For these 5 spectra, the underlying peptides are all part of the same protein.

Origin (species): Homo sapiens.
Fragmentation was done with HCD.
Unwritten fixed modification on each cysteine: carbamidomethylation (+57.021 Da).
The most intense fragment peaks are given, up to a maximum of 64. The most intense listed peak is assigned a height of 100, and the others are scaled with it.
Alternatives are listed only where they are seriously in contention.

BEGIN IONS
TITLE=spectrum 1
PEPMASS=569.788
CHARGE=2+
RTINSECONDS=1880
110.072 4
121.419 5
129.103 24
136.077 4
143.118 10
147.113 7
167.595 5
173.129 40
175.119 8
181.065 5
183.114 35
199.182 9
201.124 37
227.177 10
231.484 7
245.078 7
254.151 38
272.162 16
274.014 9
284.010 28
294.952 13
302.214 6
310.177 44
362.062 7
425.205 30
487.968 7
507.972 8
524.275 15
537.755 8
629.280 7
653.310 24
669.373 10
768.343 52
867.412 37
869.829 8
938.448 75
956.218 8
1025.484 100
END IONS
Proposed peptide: ISAVDEVDYK
Confidence in the match: 0.99
Ions assigned: 147.113 is y1, 310.177 is y2, 425.205 is y3, 524.275 is y4, 653.310 is y5, 768.343 is y6, 867.412 is y7, 938.448 is y8, 1025.484 is y9, 201.124 is b2, 272.162 is b3, 129.103 is y1-H2O, 183.114 is b2-H2O, 254.151 is b3-H2O, 173.129 is a2, 245.078 is internal DE, 136.077 is imm Y

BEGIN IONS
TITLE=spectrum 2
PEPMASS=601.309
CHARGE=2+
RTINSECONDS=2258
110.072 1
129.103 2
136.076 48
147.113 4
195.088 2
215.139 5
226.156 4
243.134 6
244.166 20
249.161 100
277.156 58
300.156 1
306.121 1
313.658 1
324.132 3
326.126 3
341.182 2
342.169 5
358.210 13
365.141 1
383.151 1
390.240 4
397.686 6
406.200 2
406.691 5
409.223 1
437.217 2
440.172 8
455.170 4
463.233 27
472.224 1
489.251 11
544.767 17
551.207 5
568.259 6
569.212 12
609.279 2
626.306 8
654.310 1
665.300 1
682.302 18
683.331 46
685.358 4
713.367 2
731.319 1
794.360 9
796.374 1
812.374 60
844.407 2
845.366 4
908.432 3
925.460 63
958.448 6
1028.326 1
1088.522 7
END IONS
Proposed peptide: LYIEGHMNPK
Confidence in the match: 0.99
Ions assigned: 147.113 is y1, 244.166 is y2, 358.210 is y3, 489.251 is y4, 626.306 is y5, 313.658 is y5++, 683.331 is y6, 342.169 is y6++, 812.374 is y7, 406.691 is y7++, 925.460 is y8, 463.233 is y8++, 1088.522 is y9, 544.767 is y9++, 277.156 is b2, 390.240 is b3, 713.367 is b6, 844.407 is b7, 958.448 is b8, 129.103 is y1-H2O, 226.156 is y2-H2O, 341.182 is y3-NH3, 472.224 is y4-NH3, 609.279 is y5-NH3, 794.360 is y7-H2O, 397.686 is y7-H2O++, 908.432 is y8-NH3, 249.161 is a2, 195.088 is internal GH, 215.139 is internal IE-CO, 243.134 is internal IE, 300.156 is internal IEG, 306.121 is internal EGH-H2O, 324.132 is internal EGH, 326.126 is internal GHM, 383.151 is internal HMN, 406.200 is internal YIE, 437.217 is internal IEGH, 440.172 is internal GHMN, 455.170 is internal EGHM, 110.072 is imm H, 136.076 is imm Y

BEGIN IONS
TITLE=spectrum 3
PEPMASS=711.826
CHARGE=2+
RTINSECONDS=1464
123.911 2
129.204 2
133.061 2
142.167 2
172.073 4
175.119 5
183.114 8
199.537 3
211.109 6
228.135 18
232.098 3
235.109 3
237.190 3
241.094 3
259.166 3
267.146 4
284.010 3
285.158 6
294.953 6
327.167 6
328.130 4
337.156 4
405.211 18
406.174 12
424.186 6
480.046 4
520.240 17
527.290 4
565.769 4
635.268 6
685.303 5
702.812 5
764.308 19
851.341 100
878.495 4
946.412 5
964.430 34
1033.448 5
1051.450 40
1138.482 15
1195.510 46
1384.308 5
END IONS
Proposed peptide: LNGSSLSEDDTER
Confidence in the match: 0.99
Ions assigned: 175.119 is y1, 405.211 is y3, 520.240 is y4, 635.268 is y5, 764.308 is y6, 851.341 is y7, 964.430 is y8, 1051.450 is y9, 1138.482 is y10, 1195.510 is y11, 228.135 is b2, 285.158 is b3, 946.412 is y8-H2O, 1033.448 is y9-H2O, 211.109 is b2-NH3, 267.146 is b3-H2O, 702.812 is parent-H2O++, 172.073 is internal NG

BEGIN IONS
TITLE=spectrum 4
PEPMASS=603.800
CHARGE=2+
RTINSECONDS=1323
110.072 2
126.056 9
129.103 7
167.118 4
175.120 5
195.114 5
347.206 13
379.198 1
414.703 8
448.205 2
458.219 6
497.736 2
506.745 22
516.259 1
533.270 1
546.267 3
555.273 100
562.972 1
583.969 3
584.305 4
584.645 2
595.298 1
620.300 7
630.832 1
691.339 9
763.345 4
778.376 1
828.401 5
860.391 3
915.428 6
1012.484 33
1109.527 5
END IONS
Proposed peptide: PPPSHASADATR
Confidence in the match: 0.99
Ions assigned: 175.120 is y1, 347.206 is y3, 533.270 is y5, 620.300 is y6, 691.339 is y7, 828.401 is y8, 414.703 is y8++, 915.428 is y9, 458.219 is y9++, 1012.484 is y10, 506.745 is y10++, 1109.527 is y11, 555.273 is y11++, 195.114 is b2, 379.198 is b4, 516.259 is b5, 860.391 is b9, 497.736 is y10-H2O++, 546.267 is y11-H2O++, 167.118 is a2, 110.072 is imm H

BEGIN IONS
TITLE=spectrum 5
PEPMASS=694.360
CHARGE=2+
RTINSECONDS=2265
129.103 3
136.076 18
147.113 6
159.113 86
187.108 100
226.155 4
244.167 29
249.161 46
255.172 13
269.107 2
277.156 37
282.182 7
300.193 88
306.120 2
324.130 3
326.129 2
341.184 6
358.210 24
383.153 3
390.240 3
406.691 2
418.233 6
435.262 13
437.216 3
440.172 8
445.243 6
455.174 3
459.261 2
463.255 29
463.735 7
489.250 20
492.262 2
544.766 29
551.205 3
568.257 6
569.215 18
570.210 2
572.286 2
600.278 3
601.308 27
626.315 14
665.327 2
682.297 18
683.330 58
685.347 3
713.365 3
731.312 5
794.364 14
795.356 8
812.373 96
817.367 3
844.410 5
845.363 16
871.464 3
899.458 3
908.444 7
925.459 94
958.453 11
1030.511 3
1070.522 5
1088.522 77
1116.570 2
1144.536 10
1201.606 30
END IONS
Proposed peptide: SVLYIEGHMNPK
Confidence in the match: 0.99
Ions assigned: 147.113 is y1, 244.167 is y2, 358.210 is y3, 489.250 is y4, 626.315 is y5, 683.330 is y6, 812.373 is y7, 406.691 is y7++, 925.459 is y8, 1088.522 is y9, 544.766 is y9++, 1201.606 is y10, 601.308 is y10++, 187.108 is b2, 300.193 is b3, 463.255 is b4, 899.458 is b8, 1030.511 is b9, 129.103 is y1-H2O, 226.155 is y2-H2O, 341.184 is y3-NH3, 794.364 is y7-H2O, 795.356 is y7-NH3, 1070.522 is y9-H2O, 282.182 is b3-H2O, 445.243 is b4-H2O, 159.113 is a2, 435.262 is a4, 685.347 is parent-H2O++, 249.161 is internal LY-CO, 269.107 is internal HM, 277.156 is internal LY, 306.120 is internal EGH-H2O, 324.130 is internal EGH, 326.129 is internal GHM, 383.153 is internal HMN, 390.240 is internal LYI, 437.216 is internal IEGH, 440.172 is internal GHMN, 455.174 is internal EGHM, 136.076 is imm Y

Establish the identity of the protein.
PWWP domain-containing DNA repair factor 3A (PWWP3A, Q2TAK8).

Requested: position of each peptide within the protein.
LNGSSLSEDDTER (229-241), PPPSHASADATR (347-358), SVLYIEGHMNPK (440-451), LYIEGHMNPK (442-451), ISAVDEVDYK (668-677).

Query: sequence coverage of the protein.
Coverage 7% (47/710 residues).